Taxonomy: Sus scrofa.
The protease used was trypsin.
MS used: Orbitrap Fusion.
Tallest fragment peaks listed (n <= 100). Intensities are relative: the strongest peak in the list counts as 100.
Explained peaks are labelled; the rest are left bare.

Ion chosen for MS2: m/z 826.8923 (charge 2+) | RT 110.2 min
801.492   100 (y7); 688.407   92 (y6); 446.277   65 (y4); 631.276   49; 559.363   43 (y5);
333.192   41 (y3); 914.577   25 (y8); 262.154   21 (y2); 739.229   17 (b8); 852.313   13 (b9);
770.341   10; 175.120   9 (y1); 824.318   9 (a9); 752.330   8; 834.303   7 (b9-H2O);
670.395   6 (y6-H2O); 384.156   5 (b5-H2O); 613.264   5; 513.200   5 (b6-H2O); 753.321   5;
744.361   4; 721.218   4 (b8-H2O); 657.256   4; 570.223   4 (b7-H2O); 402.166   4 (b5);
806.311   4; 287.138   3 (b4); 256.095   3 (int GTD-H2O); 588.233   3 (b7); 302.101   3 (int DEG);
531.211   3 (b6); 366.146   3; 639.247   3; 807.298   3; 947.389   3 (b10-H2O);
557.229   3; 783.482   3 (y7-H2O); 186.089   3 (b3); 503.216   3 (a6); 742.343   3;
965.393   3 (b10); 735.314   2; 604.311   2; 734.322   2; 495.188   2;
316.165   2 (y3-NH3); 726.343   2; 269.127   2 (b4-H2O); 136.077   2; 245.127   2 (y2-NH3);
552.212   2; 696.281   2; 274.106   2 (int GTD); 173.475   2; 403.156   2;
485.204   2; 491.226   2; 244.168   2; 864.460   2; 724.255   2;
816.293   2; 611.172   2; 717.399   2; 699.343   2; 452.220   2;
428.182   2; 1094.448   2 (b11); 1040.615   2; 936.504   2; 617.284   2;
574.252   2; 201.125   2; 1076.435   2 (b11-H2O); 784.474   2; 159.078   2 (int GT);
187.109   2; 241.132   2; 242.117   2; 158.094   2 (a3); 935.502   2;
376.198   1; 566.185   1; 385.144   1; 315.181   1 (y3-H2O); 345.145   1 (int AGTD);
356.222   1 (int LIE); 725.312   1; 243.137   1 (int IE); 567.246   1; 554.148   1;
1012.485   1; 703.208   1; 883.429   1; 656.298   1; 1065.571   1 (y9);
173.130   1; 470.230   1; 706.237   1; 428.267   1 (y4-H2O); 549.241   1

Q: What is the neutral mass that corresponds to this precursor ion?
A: The neutral mass is 1651.770 Da, from (m/z − 1.00728) × 2.

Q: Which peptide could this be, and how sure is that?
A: GAGTDEGC[Trioxidation]LIEILASR
Reliability: high, 90%

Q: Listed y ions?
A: y1, y2, y3, y4, y5, y6, y7, y8 and y9.

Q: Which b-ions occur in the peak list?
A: b3, b4, b5, b6, b7, b8, b9, b10 and b11.